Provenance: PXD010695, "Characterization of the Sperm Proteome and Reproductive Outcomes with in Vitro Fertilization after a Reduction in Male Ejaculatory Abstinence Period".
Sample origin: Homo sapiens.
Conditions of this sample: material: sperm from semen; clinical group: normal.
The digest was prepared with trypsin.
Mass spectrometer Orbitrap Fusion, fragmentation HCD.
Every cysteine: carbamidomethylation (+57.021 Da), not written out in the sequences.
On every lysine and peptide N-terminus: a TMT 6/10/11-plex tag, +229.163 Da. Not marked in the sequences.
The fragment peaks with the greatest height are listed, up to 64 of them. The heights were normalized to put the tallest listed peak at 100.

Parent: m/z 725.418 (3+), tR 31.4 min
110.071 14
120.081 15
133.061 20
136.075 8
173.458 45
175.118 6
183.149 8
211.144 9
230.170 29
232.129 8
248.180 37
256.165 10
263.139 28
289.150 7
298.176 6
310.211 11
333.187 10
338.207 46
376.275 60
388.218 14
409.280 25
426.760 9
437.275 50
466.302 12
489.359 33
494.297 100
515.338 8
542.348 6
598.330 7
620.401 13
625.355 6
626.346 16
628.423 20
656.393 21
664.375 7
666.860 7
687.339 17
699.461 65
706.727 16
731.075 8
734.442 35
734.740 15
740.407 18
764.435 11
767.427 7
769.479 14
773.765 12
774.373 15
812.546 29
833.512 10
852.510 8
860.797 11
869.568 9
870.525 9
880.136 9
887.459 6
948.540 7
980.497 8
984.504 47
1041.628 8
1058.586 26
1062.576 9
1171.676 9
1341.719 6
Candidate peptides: {"AITLAIGDGANDVNMIK": "90%"}
Calculated mass: 2173.2182 Da
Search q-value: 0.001
Precursor neutral mass: 2173.232 Da
Residues the ladder does not order: A1-T3, D8-G9
Assignments: 230.170 intact tag, 376.275 y1, 489.359 y2, 515.338 b3, 620.401 y3, 628.423 b4, 699.461 b5, 734.442 y4, 812.546 b6, 833.512 y5, 869.568 b7, 948.540 y6, 1041.628 b9, 1062.576 y7, 1341.719 b12